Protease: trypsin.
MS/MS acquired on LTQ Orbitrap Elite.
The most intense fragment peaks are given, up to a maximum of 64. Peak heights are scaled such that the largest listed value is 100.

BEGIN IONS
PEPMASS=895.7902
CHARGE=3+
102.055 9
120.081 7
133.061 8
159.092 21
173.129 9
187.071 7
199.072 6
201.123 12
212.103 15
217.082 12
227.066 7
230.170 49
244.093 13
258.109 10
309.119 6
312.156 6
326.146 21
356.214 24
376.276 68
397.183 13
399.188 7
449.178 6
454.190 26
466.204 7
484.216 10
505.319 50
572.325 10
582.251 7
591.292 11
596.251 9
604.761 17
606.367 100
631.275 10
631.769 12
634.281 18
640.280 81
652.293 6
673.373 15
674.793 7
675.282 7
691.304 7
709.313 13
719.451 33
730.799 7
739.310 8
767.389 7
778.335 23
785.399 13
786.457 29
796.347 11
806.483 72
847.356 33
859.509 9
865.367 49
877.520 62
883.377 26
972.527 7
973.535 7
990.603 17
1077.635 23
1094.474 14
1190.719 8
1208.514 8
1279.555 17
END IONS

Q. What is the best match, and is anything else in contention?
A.
1. [+229.1629]-GS[+79.9663]PTGSSPNNASELSLASLTEK[+229.1629] (0.99)

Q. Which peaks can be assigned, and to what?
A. 606.367 y3+ | 806.483 y5+ | 376.276 y1+ | 877.520 y6+ | 505.319 y2+ | 865.367 b7-H2O+ | 230.170 intact tag | 719.451 y4+ | 883.377 b7+ | 454.190 b2+ | 356.214 b2-H3PO4+ | 1077.635 y8+ | 778.335 b6-H2O+ | 326.146 int. PNN | 634.281 b4-H2O+ | 1279.555 b11+ | 990.603 y7+ | 212.103 int. PN | 1094.474 b9+ | 785.399 b7-H3PO4+ | 709.313 b5+ | 397.183 int. PNNA | 217.082 int. SE | 201.123 int. LS | 796.347 b6+ | 484.216 int. PNNAS | 102.055 imm E | 173.129 int. LS-CO | 859.509 y6-H2O+ | 1190.719 y9+ | 1208.514 b10+ | 691.304 b5-H2O+ | 652.293 b4+ | 199.072 int. SE-H2O

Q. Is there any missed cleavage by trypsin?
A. None present.

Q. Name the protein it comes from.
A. Sperm antigen with calponin homology and coiled-coil domains 1 (Specc1, A0A0G2K5D7), residues 354 to 375.

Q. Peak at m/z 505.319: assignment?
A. The identity of the m/z 505.319 peak is y2+: the last 2 residues (EK), charge 1+.

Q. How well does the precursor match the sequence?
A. Expected m/z 895.7843; deviation +6.6 ppm.